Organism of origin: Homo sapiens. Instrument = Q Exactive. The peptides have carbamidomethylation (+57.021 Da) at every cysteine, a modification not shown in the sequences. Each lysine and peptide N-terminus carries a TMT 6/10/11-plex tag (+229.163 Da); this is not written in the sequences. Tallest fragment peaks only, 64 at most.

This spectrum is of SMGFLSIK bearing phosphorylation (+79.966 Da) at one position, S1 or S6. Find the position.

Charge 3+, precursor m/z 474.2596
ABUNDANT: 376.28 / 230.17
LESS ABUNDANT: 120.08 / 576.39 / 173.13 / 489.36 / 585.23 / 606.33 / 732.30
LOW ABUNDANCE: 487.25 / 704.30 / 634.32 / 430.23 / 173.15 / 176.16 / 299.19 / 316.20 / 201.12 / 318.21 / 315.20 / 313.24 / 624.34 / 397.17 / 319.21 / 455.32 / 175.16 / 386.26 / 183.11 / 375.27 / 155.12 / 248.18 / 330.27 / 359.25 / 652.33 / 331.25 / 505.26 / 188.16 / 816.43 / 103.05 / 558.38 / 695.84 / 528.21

Agreement with y3 at 576.39, b3 at 585.23 and b4 at 732.30 is found for S1 but not for S6. The site is S1, that is, S[Phospho]MGFLSIK.

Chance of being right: 99%
Matched peaks:
376.28: y1
230.17: tag ion
120.08: F immonium
576.39: y3
173.13: int(LS-CO)
489.36: y2
585.23: b3
732.30: b4
487.25: b3-H3PO4
704.30: a4
634.32: b4-H3PO4
430.23: b2-H3PO4
201.12: int(LS)
397.17: b1
183.11: int(LS-H2O)
359.25: y1-NH3
558.38: y3-H2O
528.21: b2